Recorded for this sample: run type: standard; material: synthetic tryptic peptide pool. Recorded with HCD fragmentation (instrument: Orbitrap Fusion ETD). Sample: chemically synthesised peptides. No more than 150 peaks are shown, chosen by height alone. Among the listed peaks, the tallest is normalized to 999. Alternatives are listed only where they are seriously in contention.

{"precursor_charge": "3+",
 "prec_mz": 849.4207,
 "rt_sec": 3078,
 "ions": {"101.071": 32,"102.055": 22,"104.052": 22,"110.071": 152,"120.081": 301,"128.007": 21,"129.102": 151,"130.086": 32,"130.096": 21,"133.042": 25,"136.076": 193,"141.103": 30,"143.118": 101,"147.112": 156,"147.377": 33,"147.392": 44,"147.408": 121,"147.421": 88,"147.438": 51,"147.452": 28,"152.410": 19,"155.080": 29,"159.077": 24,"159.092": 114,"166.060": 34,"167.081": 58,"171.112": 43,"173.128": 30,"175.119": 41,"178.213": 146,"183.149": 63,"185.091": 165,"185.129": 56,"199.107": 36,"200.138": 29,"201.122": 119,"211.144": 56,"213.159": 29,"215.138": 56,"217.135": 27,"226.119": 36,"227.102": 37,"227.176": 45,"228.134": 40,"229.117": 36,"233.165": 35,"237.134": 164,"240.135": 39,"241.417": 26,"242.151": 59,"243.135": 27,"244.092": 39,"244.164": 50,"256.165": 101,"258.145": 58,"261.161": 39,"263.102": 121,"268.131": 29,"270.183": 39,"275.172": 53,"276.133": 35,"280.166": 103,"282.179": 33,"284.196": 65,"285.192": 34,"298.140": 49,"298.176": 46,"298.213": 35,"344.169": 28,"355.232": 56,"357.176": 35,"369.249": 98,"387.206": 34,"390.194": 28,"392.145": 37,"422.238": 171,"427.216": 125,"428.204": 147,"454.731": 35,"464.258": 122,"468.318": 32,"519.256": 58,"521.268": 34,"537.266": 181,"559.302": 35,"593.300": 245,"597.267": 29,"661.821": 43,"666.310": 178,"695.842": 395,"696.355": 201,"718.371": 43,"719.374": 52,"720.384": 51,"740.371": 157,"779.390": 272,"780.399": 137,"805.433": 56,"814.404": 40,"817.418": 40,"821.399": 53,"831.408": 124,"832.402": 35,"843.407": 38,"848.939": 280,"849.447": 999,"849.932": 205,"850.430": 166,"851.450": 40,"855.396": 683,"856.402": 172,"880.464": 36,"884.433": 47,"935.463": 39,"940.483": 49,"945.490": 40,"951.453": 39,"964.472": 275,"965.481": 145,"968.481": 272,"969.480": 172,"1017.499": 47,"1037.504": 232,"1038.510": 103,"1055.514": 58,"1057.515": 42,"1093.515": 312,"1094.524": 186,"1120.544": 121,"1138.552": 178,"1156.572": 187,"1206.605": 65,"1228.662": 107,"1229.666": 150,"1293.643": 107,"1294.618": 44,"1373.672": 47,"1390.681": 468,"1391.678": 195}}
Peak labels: b8 855.396, y12 1390.681, y12^2+ 695.842, y9 1093.515, Imm-F 120.081, y8 964.472, y6 779.390, b9 968.481, b6 593.300, b10-H2O 1037.504, y12^2+ isotope 696.355, y12 isotope 1391.678, b11 1156.572, y9 isotope 1094.524, y4 537.266, y5 666.310, b11-H2O 1138.552, b8 isotope 856.402, b9 isotope 969.480, y3 422.238, int. PS 185.091, b2 237.134, b7 740.371, y1 147.112, Imm-H 110.071, y1-H2O 129.102, b8^2+ 428.204, y8 isotope 965.481, y6 isotope 780.399, int. PSIE 427.216, b5 464.258, int. FD 263.102, int. IS 201.122, y11 1293.643, int. PSI-H2O 280.166, b10-H2O isotope 1038.510, int. GI-CO 143.118, y10 1206.605, int. PS-H2O 167.081, y4-H2O 519.256, y2-NH3 258.145, b10 1055.514, int. AL 185.129, int. IE-CO 215.138, y2 275.172, a9 940.483, b17^2+ 884.433, y12-NH3 1373.672, int. PSI 298.176, int. GI 171.112, b14-H2O^2+ 718.371, b13-H2O^2+ 661.821, int. GGI 228.134, int. EN 244.092, precursor-H2O^3+ 843.407, int. EFD 392.145, int. TP 199.107, int. DI 229.117, int. FQ 276.133, int. IEN 357.176, Imm-Q 101.071, y1-NH3 130.086, int. IS-CO 173.128, y6^2+ 390.194, int. IE 243.135, Imm-E 102.055
Proposed peptide: VHGGIEFDISTPSIENALEDFQK
Confidence: 0.99
Chemical formula: C113H172N28O39
Monoisotopic mass: 2545.2336 Da
Mass error: +2.6 ppm
Explained intensity: 63%
Bonds covered: 18 of 22
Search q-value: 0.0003
Measured neutral mass: 2545.240 Da
Order not fixed by the main ion series: V1-H2, G3-I5, N16-A17